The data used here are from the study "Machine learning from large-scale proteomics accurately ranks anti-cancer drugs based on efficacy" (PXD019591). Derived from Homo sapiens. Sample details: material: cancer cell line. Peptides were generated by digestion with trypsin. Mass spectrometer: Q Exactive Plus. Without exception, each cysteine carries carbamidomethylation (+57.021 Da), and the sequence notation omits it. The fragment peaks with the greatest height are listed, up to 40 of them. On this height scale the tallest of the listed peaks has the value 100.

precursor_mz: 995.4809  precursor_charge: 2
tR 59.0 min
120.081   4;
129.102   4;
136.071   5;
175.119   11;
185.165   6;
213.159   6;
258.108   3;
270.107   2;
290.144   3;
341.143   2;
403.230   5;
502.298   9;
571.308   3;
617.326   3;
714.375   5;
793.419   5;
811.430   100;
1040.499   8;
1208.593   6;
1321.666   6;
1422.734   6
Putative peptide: VLAGETLS(ph)VNDPPDVLDR (confidence 0.99)
Modifications: phosphorylation on S8 | Formula: C82H137N22O33P | Calculated monoisotopic mass: 1988.9456 Da | Share of listed intensity explained: 89% | Backbone bonds with an ion: 10 of 17 | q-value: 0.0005 | Protein: Interleukin enhancer-binding factor 3 (ILF3, Q12906) | Protein positions: 183-200 | Organism: Homo sapiens | Order taken from the database: V1-L2, A3-T6, L7-V9, N10-D11
Peak identities:
120.081   4 ?;
129.102   4 ?;
136.071   5 ?;
175.119   11 y1;
185.165   6 a2;
213.159   6 b2;
258.108   3 int. AGE;
270.107   2 ?;
290.144   3 y2;
341.143   2 ?;
403.230   5 y3;
502.298   9 y4;
571.308   3 b6;
617.326   3 y5;
714.375   5 y6;
793.419   5 y7-H2O;
811.430   100 y7;
1040.499   8 y9;
1208.593   6 y11-H3PO4;
1321.666   6 y12-H3PO4;
1422.734   6 ?